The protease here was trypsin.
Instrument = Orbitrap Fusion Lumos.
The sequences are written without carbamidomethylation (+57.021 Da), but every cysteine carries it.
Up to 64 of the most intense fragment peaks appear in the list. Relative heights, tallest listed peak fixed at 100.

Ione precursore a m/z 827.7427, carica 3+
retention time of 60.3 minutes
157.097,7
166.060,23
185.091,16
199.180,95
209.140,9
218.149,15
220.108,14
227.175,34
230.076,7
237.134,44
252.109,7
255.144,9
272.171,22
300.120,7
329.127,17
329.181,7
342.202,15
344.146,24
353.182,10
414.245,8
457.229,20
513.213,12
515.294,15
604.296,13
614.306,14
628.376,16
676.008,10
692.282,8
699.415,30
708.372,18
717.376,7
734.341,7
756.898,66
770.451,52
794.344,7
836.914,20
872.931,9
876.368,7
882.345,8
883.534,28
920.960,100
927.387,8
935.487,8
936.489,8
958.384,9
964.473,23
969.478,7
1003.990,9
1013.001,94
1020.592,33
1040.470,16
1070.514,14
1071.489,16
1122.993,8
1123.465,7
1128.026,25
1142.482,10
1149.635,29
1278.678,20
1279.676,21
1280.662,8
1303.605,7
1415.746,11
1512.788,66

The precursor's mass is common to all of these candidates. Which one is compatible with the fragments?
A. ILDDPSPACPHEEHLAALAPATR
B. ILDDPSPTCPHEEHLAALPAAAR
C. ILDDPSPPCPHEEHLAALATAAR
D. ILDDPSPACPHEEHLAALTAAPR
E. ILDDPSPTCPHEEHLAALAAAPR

The answer is D. Matches among the b and y ions: 21 for A, 8 for B, 8 for C, 23 for D and 10 for E.

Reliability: 99%
Labelled peaks:
ion	m/z
y(17)(2+)	920.960
a(2)	199.180
y(19)(2+)	1013.001
y(14)(2+)	756.898
y(14)	1512.788
y(8)	770.451
b(2)	227.175
y(10)	1020.592
y(7)	699.415
y(11)	1149.635
y(9)	883.534
y(21)(2+)	1128.026
internal LDD	344.146
y(18)(2+)	964.473
y(2)	272.171
y(12) isotope	1279.676
y(15)(2+)	836.914
b(4)	457.229
y(12)	1278.678
y(13)(2+)	708.372
internal PAC	329.127
internal PS	185.091
y(6)	628.376
b(3)	342.202
y(5)	515.294
y(20)(2+)	1070.514
internal PSPAC	513.213
y(13)	1415.746
internal PSPA	353.182
y(19)-18(2+)	1003.990
y(2)-17	255.144
y(4)	414.245
internal PACPHE	692.282
internal DPS	300.120
internal PS-28	157.097